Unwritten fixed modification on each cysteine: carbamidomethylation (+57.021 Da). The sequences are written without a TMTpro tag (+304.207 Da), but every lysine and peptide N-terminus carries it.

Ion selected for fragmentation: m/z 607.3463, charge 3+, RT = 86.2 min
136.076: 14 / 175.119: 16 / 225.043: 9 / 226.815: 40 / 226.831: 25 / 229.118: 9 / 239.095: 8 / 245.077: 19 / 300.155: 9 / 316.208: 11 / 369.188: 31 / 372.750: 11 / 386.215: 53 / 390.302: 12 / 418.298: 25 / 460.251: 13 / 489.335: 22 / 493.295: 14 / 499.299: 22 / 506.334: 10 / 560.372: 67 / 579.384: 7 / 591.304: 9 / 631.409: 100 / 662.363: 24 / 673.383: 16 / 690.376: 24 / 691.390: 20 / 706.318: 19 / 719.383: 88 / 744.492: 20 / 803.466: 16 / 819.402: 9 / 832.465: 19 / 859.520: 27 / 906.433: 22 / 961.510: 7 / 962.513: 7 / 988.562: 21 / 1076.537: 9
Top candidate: IAAALDELGYIPNR - 99%
Modifications: only the fixed ones
Formula: C76[13C]7H135N19[15N]2O24
Calculated monoisotopic mass: 1819.0164 Da
Error: +0.3 ppm
Matched intensity: 69%
Cleavages seen: 12 of 13
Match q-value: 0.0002
Fragment ions: [(136.076, "immonium Y"), (175.119, "y1"), (229.118, "int LD"), (245.077, "int DE"), (300.155, "int ALD"), (369.188, "y3-NH3"), (386.215, "y3"), (390.302, "a1"), (418.298, "b1"), (489.335, "b2"), (499.299, "y4"), (560.372, "b3"), (631.409, "b4"), (662.363, "y5"), (719.383, "y6"), (744.492, "b5"), (832.465, "y7"), (859.520, "b6"), (961.510, "y8"), (962.513, "y8 isotope"), (988.562, "b7"), (1076.537, "y9")]
Probably mixed in: STPTLLSLMDEGVR (3+), giving y4 460.251, b2 493.295, b4 691.390, y6 706.318, y7 819.402, y8 906.433

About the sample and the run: Protease for the digest: trypsin. MS/MS acquired on Orbitrap Fusion Lumos.